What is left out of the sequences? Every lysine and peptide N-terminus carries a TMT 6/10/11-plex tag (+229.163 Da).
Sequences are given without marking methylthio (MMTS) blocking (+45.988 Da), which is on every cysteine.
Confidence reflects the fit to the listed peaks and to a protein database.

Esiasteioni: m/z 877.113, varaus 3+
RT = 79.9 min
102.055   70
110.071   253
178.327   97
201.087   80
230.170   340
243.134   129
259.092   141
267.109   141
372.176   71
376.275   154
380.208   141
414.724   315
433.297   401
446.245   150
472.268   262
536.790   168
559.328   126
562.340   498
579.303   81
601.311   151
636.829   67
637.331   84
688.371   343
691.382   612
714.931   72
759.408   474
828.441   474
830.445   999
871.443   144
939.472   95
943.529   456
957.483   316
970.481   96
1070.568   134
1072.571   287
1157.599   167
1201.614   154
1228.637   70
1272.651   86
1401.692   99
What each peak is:
102.055: immonium E
110.071: immonium H
201.087: internal Q(+0.98)A
230.170: whole tag
243.134: internal EL
259.092: internal EE
267.109: internal EH
372.176: internal ELQ(+0.98)
376.275: y1
414.724: y5^2
433.297: y2
446.245: b2
559.328: b3
562.340: y3
579.303: y8^2
688.371: b4
691.382: y4
759.408: b5
828.441: y5
830.445: b6
871.443: p-NH3^3
939.472: y6-H2O
943.529: b7
957.483: y6
1070.568: y7
1072.571: b8
1157.599: y8
1201.614: b9
1228.637: y9
1272.651: b10
1401.692: b11
ID: SELQ(+0.98)AALEEAEASLEHEEGK
Match confidence: 99%
PTMs: deamidation on Q4
Chemical formula: C106[13C]8H183N25[15N]2O43
Theoretical neutral mass: 2628.3172 Da
Species: Mus musculus
Observed mass: 2628.317 Da
Stretches of unproven order: S1-E2

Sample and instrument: The sample comes from Mus musculus. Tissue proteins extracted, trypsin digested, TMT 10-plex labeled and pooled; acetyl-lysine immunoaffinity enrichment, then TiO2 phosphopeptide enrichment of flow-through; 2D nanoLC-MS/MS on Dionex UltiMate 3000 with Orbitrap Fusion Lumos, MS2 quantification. Sample conditions: strain: C57BL/6J; material: quadriceps muscle; extract: TiO2 phosphopeptide enrichment (acetyl-lysine flow-through); sex: male; mixed groups: young, aged, aged + Corylin, pooled reference. Protein digestion was performed with trypsin. Spectra from Orbitrap Fusion Lumos.